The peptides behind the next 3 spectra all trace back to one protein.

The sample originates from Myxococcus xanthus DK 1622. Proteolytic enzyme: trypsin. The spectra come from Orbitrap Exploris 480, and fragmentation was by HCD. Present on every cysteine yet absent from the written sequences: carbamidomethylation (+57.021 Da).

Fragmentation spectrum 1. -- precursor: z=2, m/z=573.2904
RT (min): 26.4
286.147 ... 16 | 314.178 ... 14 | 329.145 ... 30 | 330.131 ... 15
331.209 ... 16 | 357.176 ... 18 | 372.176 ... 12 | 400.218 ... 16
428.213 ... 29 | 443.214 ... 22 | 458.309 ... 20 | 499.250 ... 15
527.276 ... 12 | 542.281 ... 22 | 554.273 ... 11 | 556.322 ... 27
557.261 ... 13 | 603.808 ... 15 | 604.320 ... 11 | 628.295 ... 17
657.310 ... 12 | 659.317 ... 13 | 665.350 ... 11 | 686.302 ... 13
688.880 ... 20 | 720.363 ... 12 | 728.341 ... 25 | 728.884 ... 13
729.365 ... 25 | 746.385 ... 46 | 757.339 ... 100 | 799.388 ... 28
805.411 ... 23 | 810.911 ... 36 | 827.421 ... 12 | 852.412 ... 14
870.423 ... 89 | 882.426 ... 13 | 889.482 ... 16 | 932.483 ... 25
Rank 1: AAADVAEELVAS
Confidence: confident
Alternatives: n/a
Ions assigned: 329.145: b4; 330.131: int AEE; 357.176: int AADV; 372.176: int EEL; 400.218: a5; 428.213: b5; 443.214: int AEEL; 499.250: b6; 628.295: b7; 757.339: b8; 852.412: b9-H2O; 870.423: b9

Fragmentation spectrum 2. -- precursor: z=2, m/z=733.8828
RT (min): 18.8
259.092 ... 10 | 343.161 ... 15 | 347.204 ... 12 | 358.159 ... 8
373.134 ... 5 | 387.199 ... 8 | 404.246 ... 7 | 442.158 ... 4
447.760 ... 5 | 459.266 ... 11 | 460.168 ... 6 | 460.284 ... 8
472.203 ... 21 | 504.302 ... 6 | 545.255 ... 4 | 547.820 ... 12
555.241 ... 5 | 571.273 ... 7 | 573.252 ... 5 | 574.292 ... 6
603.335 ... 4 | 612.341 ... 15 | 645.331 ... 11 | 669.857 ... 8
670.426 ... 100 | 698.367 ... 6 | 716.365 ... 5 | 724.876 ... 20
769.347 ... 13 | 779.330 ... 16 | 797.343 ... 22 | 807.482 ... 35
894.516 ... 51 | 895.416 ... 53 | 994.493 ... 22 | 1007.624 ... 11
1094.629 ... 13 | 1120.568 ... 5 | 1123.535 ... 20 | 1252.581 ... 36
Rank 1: AGDESLSHPLLTAR
Confidence: confident
Alternatives: n/a
Ions assigned: 347.204: y3; 373.134: b4; 404.246: y7 2+; 442.158: b5-H2O; 447.760: y8 2+; 460.168: b5; 460.284: y4; 504.302: y9 2+; 545.255: a6; 547.820: y10 2+; 555.241: b6-H2O; 573.252: b6; 603.335: y11-H2O 2+; 612.341: y11 2+; 669.857: y12 2+; 670.426: y6; 698.367: y13 2+; 724.876: p-H2O 2+; 769.347: a8; 779.330: b8-H2O; 797.343: b8; 807.482: y7; 894.516: y8; 1094.629: y10; 1120.568: b11

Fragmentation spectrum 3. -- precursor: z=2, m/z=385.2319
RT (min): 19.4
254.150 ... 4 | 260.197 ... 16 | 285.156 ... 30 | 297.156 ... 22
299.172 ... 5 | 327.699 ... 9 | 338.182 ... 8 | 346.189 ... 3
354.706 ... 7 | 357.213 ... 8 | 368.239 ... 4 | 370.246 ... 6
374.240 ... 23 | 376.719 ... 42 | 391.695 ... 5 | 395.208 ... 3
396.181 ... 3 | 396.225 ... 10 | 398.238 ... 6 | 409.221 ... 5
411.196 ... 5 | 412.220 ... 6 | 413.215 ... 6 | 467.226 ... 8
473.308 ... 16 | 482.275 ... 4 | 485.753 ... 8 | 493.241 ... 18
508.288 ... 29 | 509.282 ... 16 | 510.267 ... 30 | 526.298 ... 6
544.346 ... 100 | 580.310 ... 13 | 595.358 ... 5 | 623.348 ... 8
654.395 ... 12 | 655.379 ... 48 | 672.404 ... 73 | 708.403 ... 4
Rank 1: PQAVNIK
Confidence: confident
Alternatives: n/a
Ions assigned: 260.197: y2; 285.156: int AVN; 297.156: b3; 299.172: int QAV; 357.213: y3-NH3; 374.240: y3; 376.719: p-NH3 2+; 396.225: b4; 398.238: int AVNI; 413.215: int QAVN; 473.308: y4; 482.275: a5; 493.241: b5-NH3; 510.267: b5; 544.346: y5; 595.358: a6; 623.348: b6; 655.379: y6-NH3; 672.404: y6

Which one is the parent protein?
ATP synthase gamma chain (atpG, Q1CX34).

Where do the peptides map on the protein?
AGDESLSHPLLTAR (60-73), AAADVAEELVAS (149-160), PQAVNIK (227-233).

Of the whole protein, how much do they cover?
33 of the 294 residues, or 11%.